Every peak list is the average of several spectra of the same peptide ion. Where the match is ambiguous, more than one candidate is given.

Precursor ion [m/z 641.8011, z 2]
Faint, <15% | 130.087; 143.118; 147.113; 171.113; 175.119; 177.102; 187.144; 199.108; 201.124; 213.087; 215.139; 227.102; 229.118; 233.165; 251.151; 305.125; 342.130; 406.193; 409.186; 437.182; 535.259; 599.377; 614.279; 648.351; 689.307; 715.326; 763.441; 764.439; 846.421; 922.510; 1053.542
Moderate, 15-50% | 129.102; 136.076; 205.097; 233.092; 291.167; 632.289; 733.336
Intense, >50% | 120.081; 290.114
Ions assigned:
* 147.113 = y1
* 291.167 = y3
* 406.193 = y4
* 632.289 = y6
* 733.336 = y7
* 846.421 = y8
* 233.092 = b2
* 290.114 = b3
* 437.182 = b4
* 129.102 = y1-H2O
* 130.087 = y1-NH3
* 614.279 = y6-H2O
* 715.326 = y7-H2O
* 205.097 = a2
* 409.186 = a4
* 171.113 = TP-CO internal
* 187.144 = IT-CO internal
* 199.108 = TP internal
* 215.139 = IT internal
* 227.102 = PE internal
* 342.130 = PED internal
* 120.081 = imm(F)
Leading candidate: (+27.99)-GFGFITPEDGSK (99%)
Modifications: formylation on the N-terminus; Chemical formula: C58H83N13O20; Calculated mass: 1281.5877 Da; Bond coverage: 8 of 11; Protein match: Cold shock-like protein CspE (cspE, P0A972); Location: 16-27; Organism: Escherichia coli

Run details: The material is from Escherichia coli. Acquired with HCD fragmentation.